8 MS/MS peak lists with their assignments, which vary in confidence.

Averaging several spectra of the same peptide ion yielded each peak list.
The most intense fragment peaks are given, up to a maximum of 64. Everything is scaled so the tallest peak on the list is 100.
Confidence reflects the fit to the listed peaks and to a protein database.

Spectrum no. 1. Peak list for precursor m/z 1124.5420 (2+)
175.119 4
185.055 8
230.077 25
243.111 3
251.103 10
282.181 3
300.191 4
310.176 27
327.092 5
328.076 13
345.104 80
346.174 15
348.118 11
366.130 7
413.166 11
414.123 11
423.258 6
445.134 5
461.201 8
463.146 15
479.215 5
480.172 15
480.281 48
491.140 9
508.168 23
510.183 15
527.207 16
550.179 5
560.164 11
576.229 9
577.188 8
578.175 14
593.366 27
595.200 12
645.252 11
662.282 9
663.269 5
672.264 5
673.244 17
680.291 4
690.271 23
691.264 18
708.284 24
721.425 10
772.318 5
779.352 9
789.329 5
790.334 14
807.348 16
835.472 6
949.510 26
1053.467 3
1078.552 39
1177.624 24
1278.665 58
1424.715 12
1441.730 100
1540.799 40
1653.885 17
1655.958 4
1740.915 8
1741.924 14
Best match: NN[Deamidated]DYSLVYTVENNQLGLYK, very likely
From protein: Uncharacterized sulfatase YdeN (ydeN, P77318) | Stretches of unproven order: N1-N2, Y18-K19
Explained peaks: 230.077: b2, 243.111: int NQ, 251.103: int YS, 282.181: int SLV-H2O, 300.191: int SLV, 310.176: y2, 327.092: b3-H2O, 328.076: b3-NH3, 345.104: b3, 348.118: int DYS-H2O, 366.130: int DYS, 423.258: y3, 479.215: int DYSL, 480.172: a4, 480.281: y4, 491.140: b4-NH3, 508.168: b4, 577.188: b5-H2O, 578.175: b5-NH3, 593.366: y5, 595.200: b5, 680.291: a6, 690.271: b6-H2O, 691.264: b6-NH3, 708.284: b6, 721.425: y6, 779.352: a7, 807.348: b7, 835.472: y7, 949.510: y8, 1078.552: y9, 1177.624: y10, 1278.665: y11, 1424.715: y12-NH3, 1441.730: y12, 1540.799: y13, 1653.885: y14, 1740.915: y15, 1741.924: y15 M+1

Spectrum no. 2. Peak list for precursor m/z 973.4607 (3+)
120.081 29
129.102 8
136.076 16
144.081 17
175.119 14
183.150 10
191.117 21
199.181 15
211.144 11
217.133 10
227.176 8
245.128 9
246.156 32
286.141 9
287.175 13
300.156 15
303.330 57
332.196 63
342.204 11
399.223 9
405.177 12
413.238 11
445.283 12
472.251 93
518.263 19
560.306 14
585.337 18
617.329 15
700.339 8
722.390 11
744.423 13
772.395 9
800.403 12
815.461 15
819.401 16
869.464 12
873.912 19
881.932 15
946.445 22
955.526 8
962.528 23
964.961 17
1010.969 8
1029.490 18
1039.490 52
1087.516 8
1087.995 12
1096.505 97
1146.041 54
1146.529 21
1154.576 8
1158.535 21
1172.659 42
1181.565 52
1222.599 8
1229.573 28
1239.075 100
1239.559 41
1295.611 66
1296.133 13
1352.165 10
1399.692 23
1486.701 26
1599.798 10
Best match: MNNAFM[Oxidation]MHASTSPFYPLFAALDINAK, toss-up; or MNNAFMM[Oxidation]HASTSPFYPLFAALDINAK, long shot; or M[Oxidation]NNAFMMHASTSPFYPLFAALDINAK, long shot
Localization is not certain.
Explained peaks under the best match: 120.081: imm F, 129.102: y1-H2O, 136.076: imm Y, 332.196: y3, 399.223: y8-H2O++, 445.283: y4, 560.306: y5, 744.423: y7, 815.461: y8, 962.528: y9, 1087.995: b19++, 1172.659: y11

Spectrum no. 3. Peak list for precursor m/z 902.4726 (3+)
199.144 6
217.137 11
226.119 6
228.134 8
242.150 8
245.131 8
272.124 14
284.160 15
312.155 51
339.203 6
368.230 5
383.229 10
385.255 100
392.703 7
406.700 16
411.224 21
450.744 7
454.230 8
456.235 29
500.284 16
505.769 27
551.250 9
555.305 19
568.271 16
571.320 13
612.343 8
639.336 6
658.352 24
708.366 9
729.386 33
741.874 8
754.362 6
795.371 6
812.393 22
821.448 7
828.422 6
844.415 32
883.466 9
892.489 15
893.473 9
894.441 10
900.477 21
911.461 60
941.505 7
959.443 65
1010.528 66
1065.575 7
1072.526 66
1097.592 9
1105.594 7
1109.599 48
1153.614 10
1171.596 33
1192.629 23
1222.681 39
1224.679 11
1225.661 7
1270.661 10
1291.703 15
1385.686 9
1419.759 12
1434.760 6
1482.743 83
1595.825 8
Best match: PAIGDN[Deamidated]PFVVVLPDVVIDDASADPLR, near certain
From protein: UTP--glucose-1-phosphate uridylyltransferase (galF, P0AAB6) | Stretches of unproven order: P1-G4, N6-V11, P24-R26
Explained peaks: 199.144: int VV, 217.137: int PF-CO, 242.150: int AIG, 245.131: int PF, 312.155: int PDV, 339.203: b4, 368.230: y3-NH3, 385.255: y3, 411.224: int PDVV, 454.230: b5, 500.284: y4, 551.250: b6-H2O, 571.320: y5, 639.336: int PDVVID, 658.352: y6, 729.386: y7, 741.874: y14++, 795.371: b8-H2O, 844.415: y8, 894.441: b9-H2O, 959.443: y9, 1072.526: y10, 1171.596: y11, 1270.661: y12, 1385.686: y13, 1482.743: y14, 1595.825: y15

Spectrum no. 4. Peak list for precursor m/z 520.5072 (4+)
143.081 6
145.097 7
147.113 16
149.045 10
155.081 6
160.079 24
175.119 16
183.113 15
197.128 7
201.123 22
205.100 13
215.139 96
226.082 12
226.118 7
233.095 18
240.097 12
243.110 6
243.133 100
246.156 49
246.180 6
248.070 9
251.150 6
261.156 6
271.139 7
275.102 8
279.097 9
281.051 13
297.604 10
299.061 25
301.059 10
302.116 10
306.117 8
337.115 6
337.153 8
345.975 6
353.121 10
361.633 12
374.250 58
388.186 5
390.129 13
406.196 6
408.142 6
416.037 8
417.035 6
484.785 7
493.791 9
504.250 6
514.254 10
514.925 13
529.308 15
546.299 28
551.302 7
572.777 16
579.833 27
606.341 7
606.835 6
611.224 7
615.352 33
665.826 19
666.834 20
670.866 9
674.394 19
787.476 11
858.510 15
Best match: MTSC[Carbamidomethyl]NQQATAQALKGDARK, near certain
From protein: Phosphate starvation-inducible protein PsiF (psiF, P0AFM4) | Stretches of unproven order: M1-T2, S3-Q7, G15-D16, A17-R18
Explained peaks: 147.113: y1, 205.100: a2, 233.095: b2, 271.139: int AQA, 302.116: b3-H2O, 374.250: y3, 484.785: y9-H2O++, 493.791: y9++, 529.308: y10++, 546.299: y5, 579.833: y11++, 606.341: y12-H2O++, 606.835: y12-NH3++, 615.352: y12++, 670.866: y13-NH3++, 674.394: y6, 787.476: y7, 858.510: y8

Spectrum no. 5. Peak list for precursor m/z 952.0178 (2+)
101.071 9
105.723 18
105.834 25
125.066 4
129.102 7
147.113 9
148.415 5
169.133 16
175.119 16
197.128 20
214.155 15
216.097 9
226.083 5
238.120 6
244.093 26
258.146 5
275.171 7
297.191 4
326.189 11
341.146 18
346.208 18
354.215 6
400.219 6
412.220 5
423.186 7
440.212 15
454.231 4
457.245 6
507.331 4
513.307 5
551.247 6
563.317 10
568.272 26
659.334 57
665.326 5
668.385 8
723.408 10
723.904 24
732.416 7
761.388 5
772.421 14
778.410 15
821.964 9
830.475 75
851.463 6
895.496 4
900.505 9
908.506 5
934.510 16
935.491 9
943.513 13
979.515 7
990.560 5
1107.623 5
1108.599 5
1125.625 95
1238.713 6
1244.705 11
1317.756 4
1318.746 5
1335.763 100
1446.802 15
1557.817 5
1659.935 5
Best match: NEPVQPIPQKLPTDAQK, near certain
From protein: Cytochrome c peroxidase Ccp (ccp, P37197) | Stretches of unproven order: N1-E2, P8-K10, P12-D14
Explained peaks: 101.071: imm Q, 129.102: y1-H2O, 147.113: y1, 169.133: int PV-CO, 197.128: int PV, 216.097: a2, 226.083: b2-H2O, 244.093: b2, 258.146: y2-NH3, 275.171: y2, 341.146: b3, 346.208: y3, 354.215: int PQK, 412.220: a4, 423.186: b4-NH3, 440.212: b4, 454.231: int EPVQ, 551.247: b5-NH3, 563.317: y10++, 568.272: b5, 659.334: y6, 665.326: b6, 668.385: y12++, 723.408: y13-H2O++, 723.904: y13-NH3++, 732.416: y13++, 761.388: b7-NH3, 772.421: y7, 778.410: b7, 821.964: y15-NH3++, 830.475: y15++, 943.513: prec-NH3++, 1107.623: y10-H2O, 1108.599: y10-NH3, 1125.625: y10, 1238.713: y11, 1244.705: b11, 1317.756: y12-H2O, 1318.746: y12-NH3, 1335.763: y12, 1446.802: y13-NH3, 1557.817: b14, 1659.935: y15

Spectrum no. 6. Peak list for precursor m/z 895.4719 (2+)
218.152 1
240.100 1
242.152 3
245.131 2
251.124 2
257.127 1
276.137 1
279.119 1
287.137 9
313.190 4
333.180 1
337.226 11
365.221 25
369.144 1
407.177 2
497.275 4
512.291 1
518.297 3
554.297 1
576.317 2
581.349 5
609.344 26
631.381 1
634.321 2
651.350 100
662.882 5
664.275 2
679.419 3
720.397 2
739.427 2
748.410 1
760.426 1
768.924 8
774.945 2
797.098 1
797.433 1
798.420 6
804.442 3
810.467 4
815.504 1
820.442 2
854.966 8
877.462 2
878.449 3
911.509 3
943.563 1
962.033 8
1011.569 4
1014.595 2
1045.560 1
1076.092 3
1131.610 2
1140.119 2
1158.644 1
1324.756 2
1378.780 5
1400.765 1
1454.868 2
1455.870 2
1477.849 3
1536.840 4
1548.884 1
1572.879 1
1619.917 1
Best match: M[Oxidation]NKEILAVVEAVSNEK, very likely
From protein: Transcription termination/antitermination protein NusA (nusA, P0AFF6) | Stretches of unproven order: M1-I5, A7-V9, E10-A11, V12-S13, N14-K16
Explained peaks: 576.317: y5, 798.420: b7-H2O, 1014.595: b9, 1045.560: y10, 1158.644: y11, 1400.765: b13

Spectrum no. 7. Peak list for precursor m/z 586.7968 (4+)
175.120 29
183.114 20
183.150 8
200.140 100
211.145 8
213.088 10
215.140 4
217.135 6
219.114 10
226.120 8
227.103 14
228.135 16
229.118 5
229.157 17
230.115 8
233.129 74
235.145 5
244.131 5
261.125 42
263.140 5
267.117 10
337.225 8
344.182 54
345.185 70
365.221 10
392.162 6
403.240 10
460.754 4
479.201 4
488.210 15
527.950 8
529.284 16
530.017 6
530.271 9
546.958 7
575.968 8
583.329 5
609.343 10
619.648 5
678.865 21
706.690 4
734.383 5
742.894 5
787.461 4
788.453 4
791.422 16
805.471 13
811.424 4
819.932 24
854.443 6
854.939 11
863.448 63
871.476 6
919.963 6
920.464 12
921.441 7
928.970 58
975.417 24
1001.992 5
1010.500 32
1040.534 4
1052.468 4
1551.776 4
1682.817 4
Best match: NIPYMSGPQWLHDFVLRDR, near certain
From protein: UDP-N-acetylmuramate--L-alanyl-gamma-D-glutamyl-meso-2,6-diaminoheptandioate ligase (mpl, P37773) | Stretches of unproven order: N1-I2, W10-L11, F14-D18
Explained peaks: 175.120: y1, 183.150: int IP-CO, 200.140: a2, 211.145: int IP, 226.120: int PQ, 228.135: b2, 233.129: int PY-CO, 261.125: int PY, 392.162: int PYM, 403.240: y6++, 460.754: y7++, 479.201: int PYMS, 527.950: y12+++, 529.284: y8++, 530.017: y17++++, 530.271: y17++++ M+1, 546.958: y13+++, 575.968: y14+++, 619.648: y15+++, 678.865: y10++, 734.383: y11-NH3++, 742.894: y11++, 787.461: y6-H2O, 788.453: y6-NH3, 791.422: y12++, 805.471: y6, 811.424: y13-NH3++, 819.932: y13++, 854.443: y14-H2O++, 854.939: y14-NH3++, 863.448: y14++, 919.963: y15-H2O++, 920.464: y15-H2O++ M+1, 928.970: y15++, 1001.992: y16-NH3++, 1010.500: y16++, 1040.534: y8-NH3

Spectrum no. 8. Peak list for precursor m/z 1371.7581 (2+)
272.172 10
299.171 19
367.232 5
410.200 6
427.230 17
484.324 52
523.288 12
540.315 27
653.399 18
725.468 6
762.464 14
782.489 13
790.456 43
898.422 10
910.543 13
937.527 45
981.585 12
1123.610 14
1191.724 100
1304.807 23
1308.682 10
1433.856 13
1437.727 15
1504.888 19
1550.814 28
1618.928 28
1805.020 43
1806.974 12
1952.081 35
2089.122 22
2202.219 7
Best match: NALQLLHFWN[Deamidated]AEIPLAQGAAVPLVR, near certain
From protein: Non-specific ribonucleoside hydrolase RihC (rihC, P22564) | Stretches of unproven order: N1-L3, P14-L15, A19-V21, P22-R25
Explained peaks: 299.171: b3, 410.200: b4-NH3, 427.230: b4, 484.324: y4, 523.288: b5-NH3, 540.315: b5, 653.399: b6, 725.468: y7, 762.464: a7, 782.489: y8, 790.456: b7, 910.543: y9, 937.527: b8, 981.585: y10, 1123.610: b9, 1191.724: y12, 1304.807: y13, 1433.856: y14, 1504.888: y15

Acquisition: The sample was prepared from Escherichia coli. The peptide ions were fragmented by HCD.